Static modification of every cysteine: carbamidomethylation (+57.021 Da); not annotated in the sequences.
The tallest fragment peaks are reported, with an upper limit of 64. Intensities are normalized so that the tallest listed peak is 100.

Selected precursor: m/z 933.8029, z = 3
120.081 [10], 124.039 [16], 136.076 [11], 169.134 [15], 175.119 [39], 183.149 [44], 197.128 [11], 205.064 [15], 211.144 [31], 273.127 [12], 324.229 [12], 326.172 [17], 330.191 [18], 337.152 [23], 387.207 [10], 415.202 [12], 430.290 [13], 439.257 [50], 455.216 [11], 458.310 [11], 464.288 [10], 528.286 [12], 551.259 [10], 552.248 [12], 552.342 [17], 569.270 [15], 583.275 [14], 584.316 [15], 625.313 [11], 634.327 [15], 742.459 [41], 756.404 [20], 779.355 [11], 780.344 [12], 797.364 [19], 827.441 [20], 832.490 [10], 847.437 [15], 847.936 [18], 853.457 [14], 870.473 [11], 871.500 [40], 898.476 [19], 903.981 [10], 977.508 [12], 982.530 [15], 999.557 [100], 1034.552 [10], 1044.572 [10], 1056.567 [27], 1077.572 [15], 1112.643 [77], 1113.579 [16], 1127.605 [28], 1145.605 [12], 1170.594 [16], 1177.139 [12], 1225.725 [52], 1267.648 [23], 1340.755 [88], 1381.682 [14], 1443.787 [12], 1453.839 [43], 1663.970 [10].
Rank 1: YSDGTAANLLLADLGGPGGGTAAFTGYLR
Assignment confidence: strong
Mods: none
Calculated mass: 2798.3875 Da
Precursor error: -0.2 ppm
Matched intensity: 16%
Bond coverage: 8 of 28
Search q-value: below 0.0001
Protein: Beta-lactamase (blaC, P9WKD3)
Location: 141-169
Interpreted peaks: 120.081 is immonium F, 136.076 is immonium Y, 175.119 is y1, 625.313 is y13-H2O++, 634.327 is y13++, 756.404 is y6, 827.441 is y7, 898.476 is y8, 1113.579 is y11, 1170.594 is y12, 1267.648 is y13, 1381.682 is y15
Probably mixed in: GM[+15.9949]PLLDLIQEGNLGLIR/2 at m/z 934.52, with 205.064 is b2, 415.202 is b4, 458.310 is y4, 528.286 is b5, 742.459 is y7, 871.500 is y8, 999.557 is y9, 1112.643 is y10, 1225.725 is y11, 1340.755 is y12, 1453.839 is y13, 1663.970 is y15

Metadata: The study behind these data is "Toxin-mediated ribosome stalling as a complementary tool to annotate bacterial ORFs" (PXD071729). The biological material was derived from Mycobacterium tuberculosis H37Rv. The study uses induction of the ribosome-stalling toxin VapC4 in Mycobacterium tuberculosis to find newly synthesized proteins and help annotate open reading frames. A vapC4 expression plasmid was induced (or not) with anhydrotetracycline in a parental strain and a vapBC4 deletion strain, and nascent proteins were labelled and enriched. Digested with trypsin. Instrument for these spectra: Orbitrap Eclipse.